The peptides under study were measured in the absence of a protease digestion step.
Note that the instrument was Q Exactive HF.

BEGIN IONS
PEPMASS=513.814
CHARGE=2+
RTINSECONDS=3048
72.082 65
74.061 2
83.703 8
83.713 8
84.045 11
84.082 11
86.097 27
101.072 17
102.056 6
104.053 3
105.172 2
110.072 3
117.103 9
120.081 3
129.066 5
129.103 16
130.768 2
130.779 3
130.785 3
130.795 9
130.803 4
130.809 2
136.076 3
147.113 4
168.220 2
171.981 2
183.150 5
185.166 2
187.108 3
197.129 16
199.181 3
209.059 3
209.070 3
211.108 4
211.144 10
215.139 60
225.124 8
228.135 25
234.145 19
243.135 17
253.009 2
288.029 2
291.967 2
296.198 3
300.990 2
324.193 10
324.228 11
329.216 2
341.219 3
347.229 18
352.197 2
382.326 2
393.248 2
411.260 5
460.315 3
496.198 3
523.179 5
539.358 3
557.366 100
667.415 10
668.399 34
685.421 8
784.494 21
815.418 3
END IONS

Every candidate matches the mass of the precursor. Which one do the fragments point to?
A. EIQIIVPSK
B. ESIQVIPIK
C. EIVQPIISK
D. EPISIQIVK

Answer C: EIVQPIISK.

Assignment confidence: 99%
Explained peaks:
* 147.113 = y1
* 234.145 = y2
* 347.229 = y3
* 460.315 = y4
* 557.366 = y5
* 685.421 = y6
* 784.494 = y7
* 243.135 = b2
* 129.103 = y1-H2O
* 329.216 = y3-H2O
* 539.358 = y5-H2O
* 667.415 = y6-H2O
* 668.399 = y6-NH3
* 225.124 = b2-H2O
* 324.193 = b3-H2O
* 102.056 = a1
* 215.139 = a2
* 183.150 = int. PI-CO
* 211.144 = int. PI
* 228.135 = int. VQ
* 324.228 = int. PII
* 341.219 = int. IVQ
* 411.260 = int. PIIS
* 72.082 = imm. V
* 84.045 = imm. E-H2O
* 84.082 = imm. K-NH3
* 86.097 = imm. L/I
* 101.072 = imm. Q